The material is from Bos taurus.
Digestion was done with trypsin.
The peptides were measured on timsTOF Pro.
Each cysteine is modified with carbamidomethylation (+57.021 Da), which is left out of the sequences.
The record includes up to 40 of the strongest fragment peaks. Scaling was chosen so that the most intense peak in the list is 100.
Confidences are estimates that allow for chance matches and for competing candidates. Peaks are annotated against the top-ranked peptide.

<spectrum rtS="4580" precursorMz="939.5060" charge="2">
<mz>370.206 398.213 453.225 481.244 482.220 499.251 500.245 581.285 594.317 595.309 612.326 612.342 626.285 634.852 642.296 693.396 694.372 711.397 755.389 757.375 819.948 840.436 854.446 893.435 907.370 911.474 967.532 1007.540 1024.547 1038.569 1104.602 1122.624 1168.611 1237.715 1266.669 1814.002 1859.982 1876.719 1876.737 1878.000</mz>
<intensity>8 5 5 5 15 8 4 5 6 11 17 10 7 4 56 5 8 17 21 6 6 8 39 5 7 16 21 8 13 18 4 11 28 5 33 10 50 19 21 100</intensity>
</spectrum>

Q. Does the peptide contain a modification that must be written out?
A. Yes, specifically oxidation on M13.

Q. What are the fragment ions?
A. y3+ +NHK = 398.213; y5+ +PM(ox) = 642.296; y6+ +L = 755.389; y7+ +V = 854.446; y8+ +I = 967.532; y9+ +A = 1038.569; y11+ +VE = 1266.669; b3+ +QIQ = 370.206; b4+ +E = 499.251; b5+ +L = 612.342; b6+ +V = 711.397; b7+ +E = 840.436; b8+ +A = 911.474; b9+ +I = 1024.547; b4-H2O+ = 481.244; b4-NH3+ = 482.220; b5-H2O+ = 594.317; b5-NH3+ = 595.309; b6-H2O+ = 693.396; b6-NH3+ = 694.372; b9-NH3+ = 1007.540; precursor+ = 1878.000

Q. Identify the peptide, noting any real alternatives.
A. QIQELVEAIVLPM(ox)NHK, 0.99

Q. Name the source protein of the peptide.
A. 26S proteasome regulatory subunit 6A (PSMC3, A0AAA9S9R4), residues 203 to 218.

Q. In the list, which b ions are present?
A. b3, b4, b5, b6, b7, b8 and b9.

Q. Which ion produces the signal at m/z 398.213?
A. You are looking at y3+ at m/z 398.213, which corresponds to the last 3 residues (NHK), charge 1+.

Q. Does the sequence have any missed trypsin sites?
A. No.